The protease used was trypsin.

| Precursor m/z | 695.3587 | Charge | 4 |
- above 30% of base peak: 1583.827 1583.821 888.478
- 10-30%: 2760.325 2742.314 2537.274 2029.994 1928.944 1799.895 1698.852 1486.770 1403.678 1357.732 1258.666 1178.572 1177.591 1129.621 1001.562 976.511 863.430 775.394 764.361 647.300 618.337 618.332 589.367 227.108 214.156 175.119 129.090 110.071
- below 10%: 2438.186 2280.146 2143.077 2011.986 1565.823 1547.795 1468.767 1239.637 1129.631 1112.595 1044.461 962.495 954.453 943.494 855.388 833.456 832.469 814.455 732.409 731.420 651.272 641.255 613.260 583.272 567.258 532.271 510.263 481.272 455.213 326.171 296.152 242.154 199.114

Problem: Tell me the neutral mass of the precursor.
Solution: Take the m/z, subtract 1.00728, multiply what remains by 4, and you get 2777.406 Da.

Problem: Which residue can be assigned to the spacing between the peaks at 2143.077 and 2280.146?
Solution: The separation is 137.069, consistent with histidine (H) at residue mass 137.059.

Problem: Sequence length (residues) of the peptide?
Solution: Number of residues: 24.

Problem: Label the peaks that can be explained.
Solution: 1583.827 -> y13+ | 888.478 -> y7+ | 1357.732 -> y11+ | 1258.666 -> y10+ | 775.394 -> y6+ | 2029.994 -> y17+ | 647.300 -> y5+ | 618.337 -> b6-H2O+ | 1486.770 -> y12+ | 1001.562 -> y8+ | 1178.572 -> b11-NH3+ | 1799.895 -> y15+ | 214.156 -> a2+ | 1177.591 -> b11-H2O+ | 2537.274 -> y22+ | 1129.621 -> y9+ | 175.119 -> y1+ | 1403.678 -> b13-H2O+ | 110.071 -> H immonium | 1698.852 -> y14+ | 1928.944 -> y16+ | 532.271 -> y4+ | 2143.077 -> y18+ | 481.272 -> b5-H2O+ | 962.495 -> b9-NH3+ | 2438.186 -> y21+ | 2280.146 -> y19+ | 1112.595 -> y9-NH3+ | 583.272 -> int. PEVEQ | 833.456 -> b8-NH3+ | 731.420 -> b7-H2O+ | 326.171 -> int. PEV | 1565.823 -> y13-H2O+ | 732.409 -> b7-NH3+ | 1468.767 -> y12-H2O+ | 832.469 -> b8-H2O+ | 455.213 -> int. PEVE | 2011.986 -> y17-H2O+

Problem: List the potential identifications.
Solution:
  QLVSAHLTETDPEVEQIIKDEIDR 99%
Probable second peptide in the scan: EGDILVLMESER (2+), giving 651.272 -> y5+ | 764.361 -> y6+ | 863.430 -> y7+ | 976.511 -> y8+